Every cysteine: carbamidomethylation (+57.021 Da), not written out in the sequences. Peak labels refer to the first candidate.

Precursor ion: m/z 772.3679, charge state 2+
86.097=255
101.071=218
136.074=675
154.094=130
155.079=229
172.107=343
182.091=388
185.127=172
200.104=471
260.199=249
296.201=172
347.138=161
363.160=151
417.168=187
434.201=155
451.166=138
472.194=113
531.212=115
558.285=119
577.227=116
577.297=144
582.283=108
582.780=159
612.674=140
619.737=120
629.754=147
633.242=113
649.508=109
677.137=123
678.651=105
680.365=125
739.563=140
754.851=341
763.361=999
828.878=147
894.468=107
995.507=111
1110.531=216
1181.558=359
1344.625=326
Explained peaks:
mz,ion
763.361,prec-H2O++
136.074,Imm-Y
200.104,b2
182.091,b2-H2O
1181.558,y10
172.107,a2
1344.625,y11
86.097,Imm-L/I
260.199,y2
101.071,a1
1110.531,y9
582.780,y10-NH3++
434.201,b4
363.160,b3
531.212,b5-H2O
633.242,b6-NH3
995.507,y8
582.283,y10-H2O++
894.468,y7
Interpretation: QAYADTYNEDLLK
Match confidence: 0.99
Modified residues: none
Elemental formula: C68H102N16O25
Cleavages seen: 6 of 12
Observed mass: 1542.721 Da
Residues the ladder does not order: Q1-A2, Y7-L11, L12-K13

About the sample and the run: Sample source (organism): Morus alba. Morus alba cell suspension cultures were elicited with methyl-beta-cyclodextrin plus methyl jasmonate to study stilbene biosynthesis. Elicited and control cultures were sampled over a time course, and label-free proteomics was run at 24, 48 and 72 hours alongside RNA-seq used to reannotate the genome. Recorded for this sample: material: suspension culture cells; extract: total protein, phenol extraction, tryptic digest. Enzyme: trypsin. Mass spectrometer: 6550 iFunnel Q-TOF LC/MS. Fragmentation method: CID.